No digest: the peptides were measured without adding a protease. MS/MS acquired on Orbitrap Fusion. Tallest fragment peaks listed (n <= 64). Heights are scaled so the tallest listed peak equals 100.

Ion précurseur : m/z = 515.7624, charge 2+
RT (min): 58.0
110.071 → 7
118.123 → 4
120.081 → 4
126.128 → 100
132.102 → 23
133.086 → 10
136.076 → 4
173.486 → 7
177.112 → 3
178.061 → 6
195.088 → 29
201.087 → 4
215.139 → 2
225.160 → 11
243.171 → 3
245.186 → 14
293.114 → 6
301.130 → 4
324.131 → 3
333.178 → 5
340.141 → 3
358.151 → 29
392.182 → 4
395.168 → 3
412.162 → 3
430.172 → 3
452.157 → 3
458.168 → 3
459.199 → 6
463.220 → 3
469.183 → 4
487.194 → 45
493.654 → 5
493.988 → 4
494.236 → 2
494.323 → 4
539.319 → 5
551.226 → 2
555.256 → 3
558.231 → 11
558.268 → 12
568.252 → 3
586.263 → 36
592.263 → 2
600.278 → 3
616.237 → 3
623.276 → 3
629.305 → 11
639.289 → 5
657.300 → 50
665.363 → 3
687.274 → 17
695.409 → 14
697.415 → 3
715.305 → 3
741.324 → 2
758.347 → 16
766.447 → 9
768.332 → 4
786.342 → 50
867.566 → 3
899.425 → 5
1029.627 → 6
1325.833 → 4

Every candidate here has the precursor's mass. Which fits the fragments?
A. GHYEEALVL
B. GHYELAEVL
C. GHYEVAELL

Option C: GHYEVAELL.

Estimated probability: 0.99
Labelled peaks:
- 110.071: H immonium
- 132.102: y1
- 136.076: Y immonium
- 195.088: b2
- 201.087: AE internal
- 245.186: y2
- 293.114: YE internal
- 301.130: HY internal
- 340.141: b3-H2O
- 358.151: b3
- 392.182: YEV internal
- 412.162: HYE-H2O internal
- 430.172: HYE internal
- 459.199: a4
- 463.220: YEVA internal
- 469.183: b4-H2O
- 487.194: b4
- 558.268: a5
- 568.252: b5-H2O
- 586.263: b5
- 629.305: a6
- 639.289: b6-H2O
- 657.300: b6
- 758.347: a7
- 768.332: b7-H2O
- 786.342: b7
- 899.425: b8